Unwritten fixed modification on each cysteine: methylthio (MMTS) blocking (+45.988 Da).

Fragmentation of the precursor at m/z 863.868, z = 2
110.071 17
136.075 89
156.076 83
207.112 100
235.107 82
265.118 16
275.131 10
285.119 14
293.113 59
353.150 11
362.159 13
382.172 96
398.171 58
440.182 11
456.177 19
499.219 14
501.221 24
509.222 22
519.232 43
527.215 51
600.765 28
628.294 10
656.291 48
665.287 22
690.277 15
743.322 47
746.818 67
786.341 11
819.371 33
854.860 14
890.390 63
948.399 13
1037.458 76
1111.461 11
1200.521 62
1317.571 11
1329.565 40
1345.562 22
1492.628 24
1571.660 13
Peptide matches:
#1 SFYEYFFSHHPEH (99%)
Elemental formula: C84H99N19O22
Share of listed intensity explained: 93%
Backbone bonds with an ion: 11 of 12
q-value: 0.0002
From protein: Myoglobin-1 (myb-1, G3C8V8)
Position in protein: 49-61
Neutral mass: 1725.721 Da
Order not shown by the fragments: S1-F2
Fragment annotation: a2 at 207.11, y3 at 382.17, Imm-Y at 136.08, y1 at 156.08, b2 at 235.11, y8 at 1037.46, y11 2+ at 746.82, y7 at 890.39, y9 at 1200.52, int. YE at 293.11, b3 at 398.17, b4 at 527.22, y5 at 656.29, y6 at 743.32, y4 at 519.23, y10 at 1329.57, y9 2+ at 600.77, y11 at 1492.63, y4-H2O at 501.22, b10 at 1345.56, y10 2+ at 665.29, int. FSHH at 509.22, int. YEY at 456.18, Imm-H at 110.07, int. YE-CO at 265.12, b5 at 690.28, parent-H2O 2+ at 854.86, a4 at 499.22, y2 at 285.12, int. SHH at 362.16, b12 at 1571.66, int. FYE at 440.18, a10 at 1317.57

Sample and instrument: The sample under study is from Heligmosomoides polygyrus bakeri. The study compares the excretory-secretory proteins of Heligmosomoides polygyrus bakeri fourth-stage larvae, males and females, that developed in mice with dextran sulphate sodium-induced colitis or in untreated control mice. Larvae were collected six days after infection, cultured by sex, and their secreted proteins identified by LC-MS/MS. Protease for the digest: trypsin. The measurements were made on LTQ Orbitrap Elite.